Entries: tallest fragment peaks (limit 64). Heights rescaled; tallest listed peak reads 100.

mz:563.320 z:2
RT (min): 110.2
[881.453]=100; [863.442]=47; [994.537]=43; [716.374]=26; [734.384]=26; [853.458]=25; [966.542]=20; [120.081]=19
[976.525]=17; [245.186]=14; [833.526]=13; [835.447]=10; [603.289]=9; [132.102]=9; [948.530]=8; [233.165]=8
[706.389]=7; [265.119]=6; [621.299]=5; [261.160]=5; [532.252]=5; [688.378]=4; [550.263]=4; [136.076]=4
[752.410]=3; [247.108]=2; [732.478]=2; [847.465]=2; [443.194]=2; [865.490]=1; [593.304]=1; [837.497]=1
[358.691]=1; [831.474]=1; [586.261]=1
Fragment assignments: 120.081 immonium F; 132.102 y1; 136.076 immonium Y; 233.165 int LF-CO; 245.186 y2; 261.160 int LF; 265.119 a2; 358.691 b6-H2O^2; 532.252 b4-H2O; 550.263 b4; 593.304 a5; 603.289 b5-H2O; 621.299 b5; 706.389 a6; 716.374 b6-H2O; 732.478 y6; 734.384 b6; 833.526 y7; 853.458 a7; 863.442 b7-H2O; 881.453 b7; 966.542 a8; 976.525 b8-H2O; 994.537 b8
Rank 1: EYTRALFLL
Estimated confidence: firm, 99%
Modified residues: none
Molecular formula: C54H84N12O14
Calculated monoisotopic mass: 1124.6230 Da
Bond coverage: 7 of 8
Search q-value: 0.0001
Source protein: MAU2 chromatid cohesion factor homolog (MAU2, Q9Y6X3)
Protein's organism: Homo sapiens
Precursor neutral mass: 1124.625 Da

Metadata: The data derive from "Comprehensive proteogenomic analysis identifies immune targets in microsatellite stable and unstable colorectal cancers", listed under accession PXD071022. The origin of the sample is Homo sapiens. Conditions of this sample: material: primary tumor tissue (colon); clinical group: colorectal adenocarcinoma; extract: HLA class I peptides (W6/32 immunoprecipitation). The peptides were measured without protease digestion. For these measurements the instrument was Orbitrap Ascend.